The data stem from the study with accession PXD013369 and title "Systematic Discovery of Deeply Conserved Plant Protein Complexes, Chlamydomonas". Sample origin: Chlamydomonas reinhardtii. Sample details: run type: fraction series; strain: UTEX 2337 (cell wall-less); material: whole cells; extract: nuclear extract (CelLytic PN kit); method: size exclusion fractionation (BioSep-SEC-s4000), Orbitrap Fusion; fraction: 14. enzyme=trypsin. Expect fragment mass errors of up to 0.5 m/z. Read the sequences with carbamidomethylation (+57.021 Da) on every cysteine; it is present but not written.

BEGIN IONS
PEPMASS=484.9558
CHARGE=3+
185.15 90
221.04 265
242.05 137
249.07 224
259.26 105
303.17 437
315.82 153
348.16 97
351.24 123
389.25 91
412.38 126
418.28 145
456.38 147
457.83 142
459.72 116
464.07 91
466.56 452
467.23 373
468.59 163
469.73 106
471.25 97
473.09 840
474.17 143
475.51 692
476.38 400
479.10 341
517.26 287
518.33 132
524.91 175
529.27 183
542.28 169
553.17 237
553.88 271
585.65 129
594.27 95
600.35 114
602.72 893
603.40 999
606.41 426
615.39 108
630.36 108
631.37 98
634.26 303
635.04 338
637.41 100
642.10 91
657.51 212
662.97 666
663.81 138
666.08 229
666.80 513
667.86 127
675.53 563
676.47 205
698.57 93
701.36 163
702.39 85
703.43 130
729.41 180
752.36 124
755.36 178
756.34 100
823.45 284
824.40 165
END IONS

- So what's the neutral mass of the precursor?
  Result 1451.846 Da; calc: (m/z − 1.00728) × 3.

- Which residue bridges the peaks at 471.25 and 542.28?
  The match is alanine (A): gap 71.03, residue mass 71.04.

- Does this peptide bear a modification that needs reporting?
  The answer is no.

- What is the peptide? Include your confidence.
  KLNDAPLAIVDKR
Confidence in the match: 99%

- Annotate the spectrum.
  242.05 (b2), 303.17 (y2), 351.24 (y6(2+)), 412.38 (b8(2+)), 418.28 (y3), 456.38 (y8(2+)), 471.25 (b4), 479.10 (prec-18(3+)), 517.26 (y4), 542.28 (b5), 606.41 (y11(2+)), 630.36 (y5), 662.97 (y12(2+)), 701.36 (y6), 702.39 (y6 isotope), 752.36 (b7), 823.45 (b8), 824.40 (b8 isotope)